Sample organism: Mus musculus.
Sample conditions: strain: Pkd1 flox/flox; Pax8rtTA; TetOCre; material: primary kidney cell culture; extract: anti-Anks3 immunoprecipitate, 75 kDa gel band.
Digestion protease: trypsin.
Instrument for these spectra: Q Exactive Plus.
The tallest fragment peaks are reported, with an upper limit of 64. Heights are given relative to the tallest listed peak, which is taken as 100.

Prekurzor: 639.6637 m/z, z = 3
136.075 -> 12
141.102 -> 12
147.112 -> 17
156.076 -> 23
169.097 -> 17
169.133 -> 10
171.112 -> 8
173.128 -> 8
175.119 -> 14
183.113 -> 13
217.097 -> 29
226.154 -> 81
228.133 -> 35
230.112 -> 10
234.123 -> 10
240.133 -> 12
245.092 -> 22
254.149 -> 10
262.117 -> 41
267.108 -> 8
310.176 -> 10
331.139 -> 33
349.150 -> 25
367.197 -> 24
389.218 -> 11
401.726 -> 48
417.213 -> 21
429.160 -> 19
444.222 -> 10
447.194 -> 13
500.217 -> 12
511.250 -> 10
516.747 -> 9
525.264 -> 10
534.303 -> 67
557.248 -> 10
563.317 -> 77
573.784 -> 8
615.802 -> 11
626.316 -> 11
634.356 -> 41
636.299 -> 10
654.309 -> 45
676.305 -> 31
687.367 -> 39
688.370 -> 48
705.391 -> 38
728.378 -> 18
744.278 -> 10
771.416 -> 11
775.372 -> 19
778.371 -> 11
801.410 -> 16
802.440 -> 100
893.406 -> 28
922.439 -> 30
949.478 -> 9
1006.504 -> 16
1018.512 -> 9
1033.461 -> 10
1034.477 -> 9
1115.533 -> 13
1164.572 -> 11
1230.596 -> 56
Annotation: 147.112 y1, 310.176 y2, 367.197 y3, 563.317 y5, 634.356 y6, 705.391 y7, 802.440 y8, 401.726 y8^2+, 1018.512 y10, 1230.596 y12, 615.802 y12^2+, 728.378 y14^2+, 262.117 b2, 349.150 b3, 1115.533 b10, 688.370 y7-NH3, 245.092 b2-NH3, 331.139 b3-H2O, 444.222 b4-H2O, 234.123 a2, 141.102 int. PA-CO, 169.097 int. PA, 226.154 int. PK, 240.133 int. PAA, 254.149 int. PVG, 417.213 int. PVGY, 429.160 int. PDSE, 525.264 int. PKPDS, 654.309 int. PKPDSE, 136.075 Imm-Y
Peptide call: FNSLPKPDSEPAAPVGYK, 0.99
Modified residues: none | Matched intensity: 61% | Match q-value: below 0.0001 | Protein's organism: Mus musculus | Stretches of unproven order: F1-N2, P5-K6, P7-D8, S9-E10, P14-V15